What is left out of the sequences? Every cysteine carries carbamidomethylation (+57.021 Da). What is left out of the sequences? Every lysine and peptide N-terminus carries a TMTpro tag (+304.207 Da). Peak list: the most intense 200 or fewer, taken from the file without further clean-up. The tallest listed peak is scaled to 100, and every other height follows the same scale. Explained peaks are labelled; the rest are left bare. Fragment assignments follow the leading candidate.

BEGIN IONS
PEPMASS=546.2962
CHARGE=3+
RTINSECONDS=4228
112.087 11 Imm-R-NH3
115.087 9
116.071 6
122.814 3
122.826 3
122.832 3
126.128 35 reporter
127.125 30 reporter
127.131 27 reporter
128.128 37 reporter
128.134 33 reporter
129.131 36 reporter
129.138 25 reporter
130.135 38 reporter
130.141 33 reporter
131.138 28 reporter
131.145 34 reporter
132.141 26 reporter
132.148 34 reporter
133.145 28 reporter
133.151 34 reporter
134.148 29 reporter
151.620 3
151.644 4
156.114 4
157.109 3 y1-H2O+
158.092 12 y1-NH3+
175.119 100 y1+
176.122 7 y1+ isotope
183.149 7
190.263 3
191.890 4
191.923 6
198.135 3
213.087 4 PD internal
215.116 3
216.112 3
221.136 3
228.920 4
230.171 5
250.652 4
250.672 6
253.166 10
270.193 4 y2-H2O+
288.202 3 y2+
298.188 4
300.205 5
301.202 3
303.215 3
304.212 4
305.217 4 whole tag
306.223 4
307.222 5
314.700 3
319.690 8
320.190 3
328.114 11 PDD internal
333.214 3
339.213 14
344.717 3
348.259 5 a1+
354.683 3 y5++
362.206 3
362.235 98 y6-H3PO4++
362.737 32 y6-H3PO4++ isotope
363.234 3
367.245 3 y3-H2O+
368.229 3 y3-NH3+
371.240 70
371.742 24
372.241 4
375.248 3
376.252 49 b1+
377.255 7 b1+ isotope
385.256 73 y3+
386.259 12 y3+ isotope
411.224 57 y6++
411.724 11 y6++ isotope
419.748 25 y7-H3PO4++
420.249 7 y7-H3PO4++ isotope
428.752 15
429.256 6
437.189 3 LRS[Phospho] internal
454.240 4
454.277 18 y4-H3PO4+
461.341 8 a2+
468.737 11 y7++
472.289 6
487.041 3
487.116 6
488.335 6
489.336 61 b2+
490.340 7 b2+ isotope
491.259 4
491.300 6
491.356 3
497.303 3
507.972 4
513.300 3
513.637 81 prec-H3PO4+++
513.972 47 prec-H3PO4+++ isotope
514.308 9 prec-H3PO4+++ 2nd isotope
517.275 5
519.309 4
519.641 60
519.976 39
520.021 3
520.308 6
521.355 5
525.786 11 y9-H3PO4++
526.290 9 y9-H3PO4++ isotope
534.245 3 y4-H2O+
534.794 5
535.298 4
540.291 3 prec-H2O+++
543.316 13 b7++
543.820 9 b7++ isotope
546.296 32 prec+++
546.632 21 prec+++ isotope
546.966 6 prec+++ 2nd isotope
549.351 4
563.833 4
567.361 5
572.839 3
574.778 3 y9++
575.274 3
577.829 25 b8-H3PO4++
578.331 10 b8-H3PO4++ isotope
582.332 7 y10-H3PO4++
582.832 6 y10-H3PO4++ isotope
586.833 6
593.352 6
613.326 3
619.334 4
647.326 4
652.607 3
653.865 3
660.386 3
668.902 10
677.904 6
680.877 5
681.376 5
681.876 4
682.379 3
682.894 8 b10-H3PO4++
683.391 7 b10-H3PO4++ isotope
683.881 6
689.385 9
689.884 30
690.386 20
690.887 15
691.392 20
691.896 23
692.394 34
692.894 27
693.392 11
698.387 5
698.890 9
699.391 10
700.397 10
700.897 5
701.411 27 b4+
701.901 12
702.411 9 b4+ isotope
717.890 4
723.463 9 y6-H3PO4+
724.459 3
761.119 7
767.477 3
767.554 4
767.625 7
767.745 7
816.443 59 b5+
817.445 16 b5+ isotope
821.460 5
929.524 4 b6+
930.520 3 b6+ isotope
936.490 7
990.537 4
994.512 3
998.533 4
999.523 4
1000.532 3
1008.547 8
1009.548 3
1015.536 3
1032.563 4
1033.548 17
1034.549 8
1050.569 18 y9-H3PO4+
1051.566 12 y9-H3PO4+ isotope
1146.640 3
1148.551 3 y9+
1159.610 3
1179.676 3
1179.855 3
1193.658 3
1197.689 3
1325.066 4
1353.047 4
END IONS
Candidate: ALPDDLRS[Phospho]PIR
Estimated probability: 99%
Intensity explained: 64% | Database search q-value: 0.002 | Species: Mus musculus | Observed mass: 1635.867 Da | Cleavage: one end was not made by the enzyme | Residues whose order the peaks leave open: P3-D4

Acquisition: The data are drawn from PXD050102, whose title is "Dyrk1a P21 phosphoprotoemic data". organism=Mus musculus. Sample details: material: whole brain; time: postnatal day 21; extract: phosphopeptide immunoaffinity enrichment. Digestion of the proteins employed trypsin. Peptides were fragmented with HCD and the spectra were recorded on Orbitrap Fusion.